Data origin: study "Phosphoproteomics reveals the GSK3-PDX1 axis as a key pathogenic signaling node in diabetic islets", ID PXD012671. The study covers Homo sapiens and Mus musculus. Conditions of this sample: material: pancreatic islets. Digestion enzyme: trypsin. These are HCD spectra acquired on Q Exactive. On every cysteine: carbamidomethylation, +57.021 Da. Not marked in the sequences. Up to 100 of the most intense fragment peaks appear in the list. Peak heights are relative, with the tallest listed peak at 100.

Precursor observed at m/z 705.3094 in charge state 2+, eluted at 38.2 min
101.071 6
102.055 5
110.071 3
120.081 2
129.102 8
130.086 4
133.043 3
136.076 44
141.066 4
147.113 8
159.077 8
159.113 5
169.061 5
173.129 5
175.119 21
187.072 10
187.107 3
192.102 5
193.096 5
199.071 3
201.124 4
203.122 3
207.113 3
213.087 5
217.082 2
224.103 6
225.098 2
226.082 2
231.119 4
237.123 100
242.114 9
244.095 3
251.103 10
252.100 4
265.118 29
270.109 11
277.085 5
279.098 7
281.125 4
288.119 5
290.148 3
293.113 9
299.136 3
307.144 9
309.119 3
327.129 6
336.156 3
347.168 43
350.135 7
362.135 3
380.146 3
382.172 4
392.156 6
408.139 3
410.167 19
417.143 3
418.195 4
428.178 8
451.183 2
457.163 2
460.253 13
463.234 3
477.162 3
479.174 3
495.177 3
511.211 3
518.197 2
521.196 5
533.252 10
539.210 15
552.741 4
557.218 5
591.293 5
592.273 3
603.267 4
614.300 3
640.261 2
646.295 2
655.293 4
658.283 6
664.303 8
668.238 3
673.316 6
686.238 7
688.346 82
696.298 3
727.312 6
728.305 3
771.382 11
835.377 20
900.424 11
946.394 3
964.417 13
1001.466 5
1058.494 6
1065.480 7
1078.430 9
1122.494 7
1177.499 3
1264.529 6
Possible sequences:
  EGTGTEM(ox)PMIGDR - 99%
Mods: oxidation on M7; Formula: C55H92N16O23S2; Calculated monoisotopic mass: 1408.5963 Da; Mass error: +5.7 ppm; Cleavages seen: 11 of 12; Taxon: Homo sapiens; Order not shown by the fragments: E1-G2
Identified fragments: 688.346 y6 | 347.168 y3 | 175.119 y1 | 835.377 y7 | 964.417 y8 | 460.253 y4 | 900.424 y8-CH4SO | 771.382 y7-CH4SO | 270.109 b3-H2O | 187.072 b2 | 428.178 b5-H2O | 159.077 a2 | 1065.480 y9 | 1122.494 y10 | 1058.494 y10-CH4SO | 327.129 b4-H2O | 102.055 a1 | 591.293 y5 | 288.119 b3 | 557.218 b6-H2O | 169.061 b2-H2O | 603.267 y11-H2O++ | 418.195 y7++ | 552.741 y10-H2O++ | 290.148 y2 | 696.298 parent-H2O++